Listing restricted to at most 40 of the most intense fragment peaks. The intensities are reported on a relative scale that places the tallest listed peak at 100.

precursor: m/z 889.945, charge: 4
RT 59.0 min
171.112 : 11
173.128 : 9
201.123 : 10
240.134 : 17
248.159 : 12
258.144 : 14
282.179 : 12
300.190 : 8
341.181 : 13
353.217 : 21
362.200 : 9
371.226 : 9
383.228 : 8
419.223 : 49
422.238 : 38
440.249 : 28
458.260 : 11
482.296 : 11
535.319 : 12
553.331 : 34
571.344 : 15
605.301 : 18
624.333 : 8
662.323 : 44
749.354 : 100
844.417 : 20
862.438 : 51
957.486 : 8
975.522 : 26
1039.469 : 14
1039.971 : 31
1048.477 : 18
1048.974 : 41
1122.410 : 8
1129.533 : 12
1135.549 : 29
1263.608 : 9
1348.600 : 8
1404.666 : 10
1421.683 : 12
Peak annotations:
| m/z | ion |
|---|---|
| 624.333 | y6 |
| 844.417 | y8 +GY |
| 957.486 | y9 +I |
| 1129.533 | b10 |
| 1263.608 | b25-17(2+) |
Match: GDFKPNVNEQPGSASVVQSISSSLNGIGYSGIGYK, possible
Precursor neutral mass: 3555.751 Da
Probably co-isolated: VASISLPTSC[+57.0215]ASAGTQC[+57.0215]LISGWGNTK/3 at m/z 889.44, with b2 171.112, y2 248.159, b3 258.144, b4 371.226, y4 419.223, b5 458.260, b6 571.344, y5 605.301, y6 662.323, y7 749.354, y8 862.438, y9 975.522, y10 1135.549, y13 1421.683

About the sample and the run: Protease: trypsin. Instrument: Orbitrap Fusion Lumos; fragmentation: HCD.